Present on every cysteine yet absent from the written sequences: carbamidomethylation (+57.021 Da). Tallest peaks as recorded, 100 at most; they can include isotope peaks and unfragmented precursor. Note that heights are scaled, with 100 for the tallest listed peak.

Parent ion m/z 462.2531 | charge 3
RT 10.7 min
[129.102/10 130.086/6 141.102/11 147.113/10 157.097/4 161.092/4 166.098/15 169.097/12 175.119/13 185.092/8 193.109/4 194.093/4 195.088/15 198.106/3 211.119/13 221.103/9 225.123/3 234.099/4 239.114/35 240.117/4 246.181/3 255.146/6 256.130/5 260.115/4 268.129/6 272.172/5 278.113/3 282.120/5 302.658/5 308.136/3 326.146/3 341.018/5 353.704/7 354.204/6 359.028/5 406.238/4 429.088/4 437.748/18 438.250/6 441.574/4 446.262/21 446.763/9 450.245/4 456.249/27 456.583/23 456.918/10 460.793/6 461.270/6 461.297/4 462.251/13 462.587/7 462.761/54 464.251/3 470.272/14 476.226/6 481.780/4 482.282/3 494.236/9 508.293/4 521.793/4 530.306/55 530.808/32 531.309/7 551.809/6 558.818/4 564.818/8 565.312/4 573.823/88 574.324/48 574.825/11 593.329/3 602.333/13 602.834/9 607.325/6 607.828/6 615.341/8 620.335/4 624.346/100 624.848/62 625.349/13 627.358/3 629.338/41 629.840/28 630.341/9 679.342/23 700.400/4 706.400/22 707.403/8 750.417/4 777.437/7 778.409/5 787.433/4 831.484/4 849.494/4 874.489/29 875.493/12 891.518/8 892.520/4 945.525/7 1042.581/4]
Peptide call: HTSPAPAPRPTPR
Estimated confidence: very strong
Not ruled out: none
PTMs: none
Chemical formula: C60H97N21O17
Theoretical neutral mass: 1383.7371 Da
Mass error: +0.2 ppm
Bonds covered: 8 of 12
Residues the ladder does not order: P6-R9, P10-T11
Peak labels: y12++ = 624.35, y11++ = 573.82, y12++ isotope = 624.85, y10++ = 530.31, y11++ isotope = 574.32, b2+ = 239.11, y10++ isotope = 530.81, y8-NH3+ = 874.49, precursor-H2O+++ = 456.25, precursor-H2O+++ isotope = 456.58, y6-NH3+ = 706.40, y8++ = 446.26, y8-NH3++ = 437.75, y4+ = 470.27, y12++ 2nd isotope = 625.35, precursor+++ = 462.25, a2+ = 211.12, y1+ = 175.12, y8-NH3+ isotope = 875.49, int. PA = 169.10, y11++ 2nd isotope = 574.83, int. PA-CO = 141.10, precursor-H2O+++ 2nd isotope = 456.92, b5+ = 494.24, b2-H2O+ = 221.10, y8++ isotope = 446.76, y8+ = 891.52, int. SP = 185.09, y6-NH3+ isotope = 707.40, y12-H2O++ = 615.34, y11-H2O++ = 564.82, y7-NH3+ = 777.44, y6-NH3++ = 353.70, y9-NH3+ = 945.53, precursor+++ isotope = 462.59, y10++ 2nd isotope = 531.31, b5-H2O+ = 476.23, y6-NH3++ isotope = 354.20, y8-NH3++ isotope = 438.25, y2-NH3+ = 255.15, y2+ = 272.17, int. SPA = 256.13, y11-NH3++ = 565.31, int. SP-CO = 157.10, y10-NH3++ = 521.79, y9++ = 481.78, y10-NH3+ = 1042.58, b2+ isotope = 240.12, y8+ isotope = 892.52, b3-H2O+ = 308.14, b3+ = 326.15, y9++ isotope = 482.28

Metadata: The sample was obtained from Homo sapiens. Conditions of this sample: clinical group: histologically normal; time: adult; material: monocytes; extract: basic reversed-phase peptide fractionation; method: basic reversed-phase fractionation, LTQ Orbitrap Elite; fraction: 15. Precursors were fragmented using HCD.